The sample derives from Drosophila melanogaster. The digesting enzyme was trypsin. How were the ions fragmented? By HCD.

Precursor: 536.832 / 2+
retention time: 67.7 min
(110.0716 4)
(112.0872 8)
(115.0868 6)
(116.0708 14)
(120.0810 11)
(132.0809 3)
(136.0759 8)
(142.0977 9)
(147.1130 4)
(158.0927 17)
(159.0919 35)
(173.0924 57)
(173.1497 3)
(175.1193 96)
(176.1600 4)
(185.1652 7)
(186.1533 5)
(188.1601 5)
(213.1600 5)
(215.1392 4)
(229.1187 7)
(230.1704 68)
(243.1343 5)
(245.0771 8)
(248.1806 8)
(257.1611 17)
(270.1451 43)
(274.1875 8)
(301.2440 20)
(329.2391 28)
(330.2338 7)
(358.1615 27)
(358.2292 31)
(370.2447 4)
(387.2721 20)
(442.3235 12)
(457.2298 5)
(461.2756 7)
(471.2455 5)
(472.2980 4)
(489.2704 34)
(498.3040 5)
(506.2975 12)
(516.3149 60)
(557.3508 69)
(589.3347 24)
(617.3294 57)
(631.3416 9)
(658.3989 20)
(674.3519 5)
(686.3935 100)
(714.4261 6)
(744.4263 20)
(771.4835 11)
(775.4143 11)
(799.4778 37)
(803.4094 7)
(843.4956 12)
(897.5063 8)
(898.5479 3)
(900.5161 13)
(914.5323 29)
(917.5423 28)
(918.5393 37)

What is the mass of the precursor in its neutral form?
M = (m/z − 1.00728) × 2 = 1071.649 Da.

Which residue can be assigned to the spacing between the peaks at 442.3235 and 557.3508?
It works out to 115.0273, which fits aspartate (D) (residue mass 115.0269).

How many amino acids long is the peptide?
7 residues long.

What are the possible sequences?
(+229.16)-VIDELVR
Estimated confidence: near certain

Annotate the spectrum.
686.3935 b4, 175.1193 y1, 557.3508 b3, 230.1704 cleaved tag, 516.3149 y4, 799.4778 b5, 329.2391 b1, 358.1615 internal-IDE, 658.3989 a4, 744.4263 y6, 387.2721 y3, 301.2440 a1, 158.0927 y1-NH3, 257.1611 y2-NH3, 442.3235 b2, 771.4835 a5, 631.3416 y5, 245.0771 internal-DE, 112.0872 R-NH3 immonium, 274.1875 y2, 185.1652 internal-LV-CO, 229.1187 internal-ID, 498.3040 y4-H2O, 243.1343 internal-EL, 213.1600 internal-LV, 471.2455 internal-IDEL, 457.2298 internal-DELV, 370.2447 y3-NH3, 215.1392 internal-EL-CO, 898.5479 b6

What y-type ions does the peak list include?
y1, y2, y3, y4, y5 and y6.